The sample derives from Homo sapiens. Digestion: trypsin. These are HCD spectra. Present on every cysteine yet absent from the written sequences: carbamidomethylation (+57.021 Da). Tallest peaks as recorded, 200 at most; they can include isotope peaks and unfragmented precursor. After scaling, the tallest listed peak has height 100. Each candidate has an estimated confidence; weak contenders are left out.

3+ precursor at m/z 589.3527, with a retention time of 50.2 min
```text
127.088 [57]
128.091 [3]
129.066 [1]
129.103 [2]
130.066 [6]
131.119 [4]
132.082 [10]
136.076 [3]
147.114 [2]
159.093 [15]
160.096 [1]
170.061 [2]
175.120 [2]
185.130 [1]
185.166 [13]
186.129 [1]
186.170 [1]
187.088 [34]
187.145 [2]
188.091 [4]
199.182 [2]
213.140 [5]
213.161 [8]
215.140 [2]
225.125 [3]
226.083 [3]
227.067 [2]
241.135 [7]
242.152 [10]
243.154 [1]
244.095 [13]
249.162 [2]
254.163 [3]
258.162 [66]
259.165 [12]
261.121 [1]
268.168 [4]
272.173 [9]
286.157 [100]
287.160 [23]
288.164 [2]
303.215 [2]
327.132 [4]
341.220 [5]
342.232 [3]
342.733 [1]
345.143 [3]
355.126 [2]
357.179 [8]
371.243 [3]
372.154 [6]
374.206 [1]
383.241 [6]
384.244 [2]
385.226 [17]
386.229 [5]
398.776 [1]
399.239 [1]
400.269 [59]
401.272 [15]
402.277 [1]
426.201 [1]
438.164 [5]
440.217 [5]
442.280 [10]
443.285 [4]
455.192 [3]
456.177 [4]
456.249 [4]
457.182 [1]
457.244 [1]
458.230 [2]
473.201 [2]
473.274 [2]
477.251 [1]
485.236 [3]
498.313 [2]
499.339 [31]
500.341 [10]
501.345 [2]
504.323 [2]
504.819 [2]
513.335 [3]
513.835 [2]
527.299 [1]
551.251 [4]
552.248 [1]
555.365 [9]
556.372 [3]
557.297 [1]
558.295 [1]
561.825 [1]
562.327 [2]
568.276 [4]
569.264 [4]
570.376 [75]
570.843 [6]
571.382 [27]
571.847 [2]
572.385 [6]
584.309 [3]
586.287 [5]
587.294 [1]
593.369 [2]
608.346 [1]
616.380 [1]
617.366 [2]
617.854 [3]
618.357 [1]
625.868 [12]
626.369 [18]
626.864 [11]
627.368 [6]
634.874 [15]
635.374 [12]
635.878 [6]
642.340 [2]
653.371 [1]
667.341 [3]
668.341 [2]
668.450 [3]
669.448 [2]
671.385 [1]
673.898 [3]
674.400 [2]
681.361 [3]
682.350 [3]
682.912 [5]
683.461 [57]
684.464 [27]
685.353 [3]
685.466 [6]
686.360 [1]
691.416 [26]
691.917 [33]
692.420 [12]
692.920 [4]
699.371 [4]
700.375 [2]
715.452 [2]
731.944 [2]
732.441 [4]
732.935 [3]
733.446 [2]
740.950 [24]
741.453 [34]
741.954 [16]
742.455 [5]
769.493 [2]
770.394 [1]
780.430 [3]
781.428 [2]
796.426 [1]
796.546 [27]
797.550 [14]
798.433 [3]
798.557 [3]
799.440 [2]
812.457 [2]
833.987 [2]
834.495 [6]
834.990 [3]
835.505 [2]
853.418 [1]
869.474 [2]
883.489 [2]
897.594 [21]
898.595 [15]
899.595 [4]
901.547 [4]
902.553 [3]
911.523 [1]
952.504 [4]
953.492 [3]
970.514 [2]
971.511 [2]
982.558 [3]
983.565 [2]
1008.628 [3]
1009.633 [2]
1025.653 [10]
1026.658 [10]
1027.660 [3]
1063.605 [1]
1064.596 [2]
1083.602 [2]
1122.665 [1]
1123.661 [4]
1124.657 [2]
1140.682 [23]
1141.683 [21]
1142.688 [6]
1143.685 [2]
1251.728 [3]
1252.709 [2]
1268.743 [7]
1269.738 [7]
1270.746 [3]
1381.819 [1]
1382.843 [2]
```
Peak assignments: 286.157 b(2), 570.376 y(5), 258.162 a(2), 400.269 y(3), 683.461 y(6), 741.453 y(13)(2+) isotope, 691.917 y(12)(2+) isotope, 499.339 y(4), 571.382 y(5) isotope, 796.546 y(7), 684.464 y(6) isotope, 691.416 y(12)(2+), 740.950 y(13)(2+), 1140.682 y(10), 287.160 b(2) isotope, 897.594 y(8), 1141.683 y(10) isotope, 626.369 b(5), 385.226 b(3), 741.954 y(13)(2+) 2nd isotope, 159.093 imm W, 401.272 y(3) isotope, 634.874 y(11)(2+), 898.595 y(8) isotope, 797.550 y(7) isotope, 185.166 internal VL-28, 244.095 internal QD, 635.374 y(11)(2+) isotope, 259.165 a(2) isotope, 692.420 y(12)(2+) 2nd isotope, 625.868 y(11)-18(2+), 1025.653 y(9), 1026.658 y(9) isotope, 242.152 internal LQ, 500.341 y(4) isotope, 357.179 internal LQD, 213.161 internal VL, 1268.743 y(11), 1269.738 y(11) isotope, 1142.688 y(10) 2nd isotope, 372.154 internal QDQ, 627.368 b(5) isotope, 570.843 y(10)(2+), 685.466 y(6) 2nd isotope, 383.241 y(3)-17, 572.385 y(5) 2nd isotope, 635.878 y(11)(2+) 2nd isotope, 742.455 y(13)(2+) 3rd isotope, 341.220 internal VLQ, 386.229 b(3) isotope, 268.168 internal AVP, 456.249 internal VLQD, 692.920 y(12)(2+) 3rd isotope, 1123.661 y(10)-17, 327.132 internal DQT-18, 899.595 y(8) 2nd isotope, 732.441 y(13)-17(2+), 513.335 y(9)(2+), 485.236 internal LQDQ, 345.143 internal DQT, 254.163 internal PR, 798.557 y(7) 2nd isotope, 342.232 y(6)(2+), 1008.628 y(9)-17, 1270.746 y(11) 2nd isotope, 1027.660 y(9) 2nd isotope, 458.230 internal DQTL, 288.164 b(2) 2nd isotope, 970.514 b(8), 187.145 internal TL-28, 1143.685 y(10) 3rd isotope, 129.103 y(1)-18, 473.201 internal QDQT, 1009.633 y(9)-17 isotope, 1124.657 y(10)-17 isotope, 384.244 y(3)-17 isotope, 498.313 b(4), 833.987 y(14)(2+), 303.215 y(2), 504.819 y(9)-17(2+), 215.140 internal TL, 504.323 y(9)-18(2+), 731.944 y(13)-18(2+), 513.835 y(9)(2+) isotope, 562.327 y(10)-17(2+), 501.345 y(4) 2nd isotope, 147.114 y(1), 971.511 b(8) isotope, 342.733 y(6)(2+) isotope, 402.277 y(3) 2nd isotope, 1122.665 y(10)-18, 185.130 internal IA, 527.299 internal WVLQ, 399.239 internal WVL, 398.776 y(7)(2+), 160.096 imm W isotope, 186.170 internal VL-28 isotope, 1381.819 y(12), 243.154 internal LQ isotope
Plausible peptides:
#1 VWVLQDQTLIAVPRK 0.99
Elemental formula: C82H136N22O21; Calculated monoisotopic mass: 1765.0250 Da; Share of listed intensity explained: 75%; Bonds covered: 14 of 14; Protein match: Interleukin-36 alpha (IL36A, Q9UHA7); Location: 22-36; Organism: Homo sapiens; Observed mass: 1765.036 Da; Stretches of unproven order: none